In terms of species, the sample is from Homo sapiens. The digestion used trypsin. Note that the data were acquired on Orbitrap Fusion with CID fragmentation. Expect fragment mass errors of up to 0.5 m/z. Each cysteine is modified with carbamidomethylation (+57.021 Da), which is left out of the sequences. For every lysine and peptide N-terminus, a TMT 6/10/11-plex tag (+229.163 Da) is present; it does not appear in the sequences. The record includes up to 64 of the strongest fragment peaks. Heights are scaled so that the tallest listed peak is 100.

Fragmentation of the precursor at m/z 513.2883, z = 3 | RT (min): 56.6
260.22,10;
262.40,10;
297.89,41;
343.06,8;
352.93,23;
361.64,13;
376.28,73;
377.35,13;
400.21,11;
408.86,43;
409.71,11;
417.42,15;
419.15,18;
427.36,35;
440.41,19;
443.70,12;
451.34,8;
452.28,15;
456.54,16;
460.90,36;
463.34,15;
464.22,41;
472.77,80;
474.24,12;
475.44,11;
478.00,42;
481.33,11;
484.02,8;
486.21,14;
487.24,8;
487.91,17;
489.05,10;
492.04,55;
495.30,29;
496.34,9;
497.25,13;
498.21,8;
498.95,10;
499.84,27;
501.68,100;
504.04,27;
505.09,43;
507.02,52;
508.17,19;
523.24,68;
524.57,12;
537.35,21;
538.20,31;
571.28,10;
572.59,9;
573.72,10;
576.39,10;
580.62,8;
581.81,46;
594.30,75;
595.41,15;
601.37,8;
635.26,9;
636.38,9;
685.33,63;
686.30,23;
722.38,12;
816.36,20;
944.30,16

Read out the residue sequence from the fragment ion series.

The neutral mass is 1536.843 Da for the 3+ precursor at m/z 513.2883.

y ladder (C-terminus first), start = water + proton (19.018):
y1 376.28: +357.26 = K(+229.16)
y2 523.24: +146.96 = perhaps F, or M(+15.99)
y3 594.30: +71.06 = A
y4 722.38: +128.08 = Q
MH+ minus the last y ion: 815.47 = a stretch of undetermined residues

b ladder, starting at 1.007 for a proton, read from the N-terminus:
b? 571.28: +570.27 = a stretch of undetermined residues
b? 685.33: +114.05 = N
b? 816.36: +131.03 = M

Together the steps give <gap 570.27>NMQA<gap 146.96>K, with each open stretch written as its mass.

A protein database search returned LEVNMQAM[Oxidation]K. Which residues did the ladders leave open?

The gap of 570.27 is [TMT6plex]-LEV, calculated 570.358.
The gap of 146.96 is M[Oxidation], calculated 147.035.
Whole peptide: calculated 1536.841 Da, measured 1536.843.

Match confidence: 0.99
Annotated peaks: y1 (376.28), y2 (523.24), y3 (594.30), y4 (722.38), y4²⁺ (361.64), y5²⁺ (427.36), y6²⁺ (484.02), b3 (571.28), b4 (685.33), b5 (816.36), b5²⁺ (408.86), b6²⁺ (472.77), b8²⁺ (581.81), b4²⁺ or b1 (343.06), y1 isotope (377.35), y3 isotope (595.41), b4 isotope (686.30)